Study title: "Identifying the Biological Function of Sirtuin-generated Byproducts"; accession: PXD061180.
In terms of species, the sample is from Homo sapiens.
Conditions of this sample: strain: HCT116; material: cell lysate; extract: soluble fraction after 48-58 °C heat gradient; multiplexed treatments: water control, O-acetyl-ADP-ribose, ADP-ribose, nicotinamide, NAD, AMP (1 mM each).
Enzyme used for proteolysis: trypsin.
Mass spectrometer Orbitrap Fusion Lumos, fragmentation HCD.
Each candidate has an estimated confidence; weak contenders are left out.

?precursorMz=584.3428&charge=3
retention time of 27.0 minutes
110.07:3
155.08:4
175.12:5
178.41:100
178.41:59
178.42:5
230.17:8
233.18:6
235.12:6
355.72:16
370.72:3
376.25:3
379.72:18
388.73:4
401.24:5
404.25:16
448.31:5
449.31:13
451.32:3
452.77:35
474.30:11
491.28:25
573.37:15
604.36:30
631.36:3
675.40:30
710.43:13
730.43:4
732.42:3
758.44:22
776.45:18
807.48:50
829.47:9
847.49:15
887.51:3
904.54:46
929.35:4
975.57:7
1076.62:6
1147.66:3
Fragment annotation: 175.12: y1, 474.30: y4, 573.37: y5, 710.43: y6, 355.72: y6^2, 807.48: y7, 404.25: y7^2, 904.54: y8, 452.77: y8^2, 975.57: y9, 1076.62: y10, 1147.66: y11, 376.25: b1, 491.28: b2, 604.36: b3, 675.40: b4, 776.45: b5, 847.49: b6, 887.51: y8-NH3, 758.44: b5-H2O, 829.47: b6-H2O, 235.12: int. PH, 631.36: int. PPHVTV, 110.07: imm(H)
Call: [+304.2071]-ADLATAPPHVTVVR
Probability: 99%
Modifications: a TMTpro tag on the N-terminus
Share of listed intensity explained: 62%
Source protein: Leucine-rich repeat-containing protein 47 (LRRC47, Q8N1G4)
Location: 570-583
Species: Homo sapiens
Order not shown by the fragments: T11-V13